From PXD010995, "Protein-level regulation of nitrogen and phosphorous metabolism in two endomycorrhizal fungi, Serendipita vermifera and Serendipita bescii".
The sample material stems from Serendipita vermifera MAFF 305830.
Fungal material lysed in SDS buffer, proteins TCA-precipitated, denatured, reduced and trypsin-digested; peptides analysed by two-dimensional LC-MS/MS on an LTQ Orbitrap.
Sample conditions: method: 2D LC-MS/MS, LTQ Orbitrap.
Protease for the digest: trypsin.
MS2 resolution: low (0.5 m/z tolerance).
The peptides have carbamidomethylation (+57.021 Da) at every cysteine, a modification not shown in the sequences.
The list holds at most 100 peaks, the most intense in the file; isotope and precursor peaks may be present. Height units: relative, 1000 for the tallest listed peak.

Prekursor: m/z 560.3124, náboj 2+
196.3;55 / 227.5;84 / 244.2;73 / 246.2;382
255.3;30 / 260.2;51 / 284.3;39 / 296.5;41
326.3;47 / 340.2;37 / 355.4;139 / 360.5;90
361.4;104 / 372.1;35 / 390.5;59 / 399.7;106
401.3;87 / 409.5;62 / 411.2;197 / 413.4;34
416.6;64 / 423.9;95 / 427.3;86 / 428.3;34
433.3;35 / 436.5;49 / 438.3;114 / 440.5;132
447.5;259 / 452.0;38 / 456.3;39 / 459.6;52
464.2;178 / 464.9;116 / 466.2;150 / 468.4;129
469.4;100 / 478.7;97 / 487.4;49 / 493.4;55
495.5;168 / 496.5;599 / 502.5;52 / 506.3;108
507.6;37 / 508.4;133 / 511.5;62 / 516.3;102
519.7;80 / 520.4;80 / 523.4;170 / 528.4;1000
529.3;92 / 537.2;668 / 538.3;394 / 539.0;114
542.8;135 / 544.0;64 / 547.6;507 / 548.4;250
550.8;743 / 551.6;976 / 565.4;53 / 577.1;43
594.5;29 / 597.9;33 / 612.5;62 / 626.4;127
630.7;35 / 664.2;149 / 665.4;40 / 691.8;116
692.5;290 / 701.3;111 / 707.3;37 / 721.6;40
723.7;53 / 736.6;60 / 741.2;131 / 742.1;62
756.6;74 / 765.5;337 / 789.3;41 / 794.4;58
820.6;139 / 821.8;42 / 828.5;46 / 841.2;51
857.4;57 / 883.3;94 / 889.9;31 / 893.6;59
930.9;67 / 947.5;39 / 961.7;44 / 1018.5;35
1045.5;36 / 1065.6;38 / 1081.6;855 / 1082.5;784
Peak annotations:
m/z 227.5: b(2)
m/z 246.2: y(2)
m/z 355.4: b(3)
m/z 361.4: y(3)
m/z 438.3: b(4)-H2O
m/z 447.5: y(8)^2
m/z 456.3: b(4)
m/z 508.4: y(4)
m/z 551.6: precursor-H2O^2
m/z 565.4: y(5)
m/z 594.5: b(6)-H2O
m/z 612.5: b(6)
m/z 664.2: y(6)
m/z 665.4: y(6) M+1
m/z 765.5: y(7)
m/z 857.4: b(8)-NH3
m/z 893.6: y(8)
Rank 1: ILQTVGFDAR, probability 99%
Bonds covered: 7 of 9
Protein: Cytochrome c oxidase subunit (M408DRAFT_16993, A0A0C3AP36)
Species: Serendipita vermifera
Precursor neutral mass: 1118.610 Da
Stretches of unproven order: A9-R10